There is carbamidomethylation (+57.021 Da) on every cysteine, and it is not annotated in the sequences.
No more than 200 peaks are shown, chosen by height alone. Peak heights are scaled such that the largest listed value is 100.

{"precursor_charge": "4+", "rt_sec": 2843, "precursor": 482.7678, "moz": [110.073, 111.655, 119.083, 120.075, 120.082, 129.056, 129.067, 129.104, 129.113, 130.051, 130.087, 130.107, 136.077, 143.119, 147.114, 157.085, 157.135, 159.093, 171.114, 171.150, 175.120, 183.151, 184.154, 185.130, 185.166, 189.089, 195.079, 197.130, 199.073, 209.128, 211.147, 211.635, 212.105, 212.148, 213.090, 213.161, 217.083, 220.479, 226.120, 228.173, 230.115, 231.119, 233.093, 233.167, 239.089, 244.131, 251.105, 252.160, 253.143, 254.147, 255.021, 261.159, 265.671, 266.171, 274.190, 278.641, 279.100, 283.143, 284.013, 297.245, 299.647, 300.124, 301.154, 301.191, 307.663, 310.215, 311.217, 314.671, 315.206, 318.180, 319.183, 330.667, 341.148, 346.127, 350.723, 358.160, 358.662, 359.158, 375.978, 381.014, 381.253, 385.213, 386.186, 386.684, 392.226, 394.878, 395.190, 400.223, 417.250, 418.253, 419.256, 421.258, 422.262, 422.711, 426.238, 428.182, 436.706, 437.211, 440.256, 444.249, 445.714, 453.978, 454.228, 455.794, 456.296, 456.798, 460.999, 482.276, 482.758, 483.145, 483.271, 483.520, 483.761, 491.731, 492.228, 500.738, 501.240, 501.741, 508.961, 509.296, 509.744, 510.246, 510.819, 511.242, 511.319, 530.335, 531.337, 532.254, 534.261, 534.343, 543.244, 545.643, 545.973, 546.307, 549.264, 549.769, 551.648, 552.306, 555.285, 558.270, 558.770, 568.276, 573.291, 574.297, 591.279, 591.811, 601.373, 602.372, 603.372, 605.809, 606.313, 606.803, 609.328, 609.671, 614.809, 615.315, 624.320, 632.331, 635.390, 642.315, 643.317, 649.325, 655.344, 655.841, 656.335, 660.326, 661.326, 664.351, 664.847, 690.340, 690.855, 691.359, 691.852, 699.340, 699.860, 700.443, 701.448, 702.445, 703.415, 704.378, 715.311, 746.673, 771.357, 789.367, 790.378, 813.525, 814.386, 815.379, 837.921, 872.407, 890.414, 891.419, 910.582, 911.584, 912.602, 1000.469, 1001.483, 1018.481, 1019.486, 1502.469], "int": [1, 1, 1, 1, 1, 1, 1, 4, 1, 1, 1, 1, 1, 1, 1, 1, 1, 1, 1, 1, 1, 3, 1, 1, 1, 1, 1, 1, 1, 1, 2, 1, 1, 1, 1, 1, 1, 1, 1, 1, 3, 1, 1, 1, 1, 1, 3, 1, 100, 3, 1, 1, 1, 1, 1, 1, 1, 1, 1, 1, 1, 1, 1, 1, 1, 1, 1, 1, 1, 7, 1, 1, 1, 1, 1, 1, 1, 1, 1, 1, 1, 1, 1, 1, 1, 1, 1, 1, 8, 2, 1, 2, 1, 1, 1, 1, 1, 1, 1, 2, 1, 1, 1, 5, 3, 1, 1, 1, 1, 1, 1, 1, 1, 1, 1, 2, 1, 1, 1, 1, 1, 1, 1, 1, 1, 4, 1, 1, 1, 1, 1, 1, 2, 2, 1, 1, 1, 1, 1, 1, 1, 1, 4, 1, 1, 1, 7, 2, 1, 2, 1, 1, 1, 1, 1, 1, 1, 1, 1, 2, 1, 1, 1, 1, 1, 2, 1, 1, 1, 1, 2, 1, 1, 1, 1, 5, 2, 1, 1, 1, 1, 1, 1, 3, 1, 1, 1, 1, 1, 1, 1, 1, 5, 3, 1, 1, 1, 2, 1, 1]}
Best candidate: KVSEESETQPLVALVGNK (0.99)
Modified residues: none
Formula: C83H142N22O30
Share of listed intensity explained: 42%
Protein match: Ras-related protein Rab-28 (RAB28, P51157)
Location: 113-130
Protein's organism: Homo sapiens
Measured neutral mass: 1927.042 Da
Annotation: y4 = 417.25; y3 = 318.18; y6 = 601.37; y9^2 = 455.79; y7 = 700.44; y9 = 910.58; y5 = 530.34; b5 = 573.29; y1-H2O = 129.10; y9 iso1 = 911.58; b7 = 789.37; y9^2 iso1 = 456.30; y6 iso1 = 602.37; b4 = 444.25; b11-H2O^2 = 605.81; b2-NH3 = 211.15; b9-H2O^2 = 500.74; b13-H2O^2 = 690.86; b6 = 660.33; b9 = 1018.48; b6-H2O = 642.32; y7 iso1 = 701.45; y4 iso1 = 418.25; internal-PLV = 310.22; y5 iso1 = 531.34; b13^2 = 699.86; y4^2 = 209.13; y3 iso1 = 319.18; b13-H2O^2 iso1 = 691.36; b9^2 = 509.74; b8-H2O^2 = 436.71; b12-NH3^2 = 655.84; b12-H2O^2 = 655.34; b5 iso1 = 574.30; b9-H2O = 1000.47; b11-H2O^2 iso1 = 606.31; b8^2 = 445.71; b10^2 = 558.27; b10-H2O^2 = 549.26; y2 = 261.16; y6^2 = 301.19; b9-H2O^2 iso1 = 501.24; y5^2 = 265.67; b7-H2O^2 = 386.19; b8-H2O^2 iso1 = 437.21; internal-PLVA = 381.25; b5-H2O = 555.29; b12^2 = 664.35; b12^2 iso1 = 664.85; y1 = 147.11; b10-H2O^2 iso1 = 549.77; b9 iso1 = 1019.49; b2 = 228.17; y6 iso2 = 603.37; y8 = 813.53; b9^2 iso1 = 510.25; b11^2 = 614.81; b8-H2O = 872.41; b7 iso1 = 790.38; y9^2 iso2 = 456.80; b3 = 315.21; internal-ETQ-H2O = 341.15; internal-SEE = 346.13; y3-NH3 = 301.15; b8 = 890.41; b4-H2O = 426.24; y7 iso2 = 702.45; b6 iso1 = 661.33; internal-TQPL = 440.26; b9-H2O^2 iso2 = 501.74; b7-H2O = 771.36; b10^2 iso1 = 558.77; a6 = 632.33; b11^2 iso1 = 615.32; b7^2 = 395.19; y4 iso2 = 419.26; b8 iso1 = 891.42; b6-H2O iso1 = 643.32; b2-NH3 iso1 = 212.15; internal-ETQ = 359.16; y2-NH3 = 244.13; y4-NH3 = 400.22; b6^2 = 330.67; y5^2 iso1 = 266.17; y7^2 = 350.72; internal-PLV iso1 = 311.22; b7-H2O^2 iso1 = 386.68; y1-NH3 = 130.09

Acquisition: Taxon: Homo sapiens. For digestion, trypsin was used. The technique used to fragment the peptides was HCD.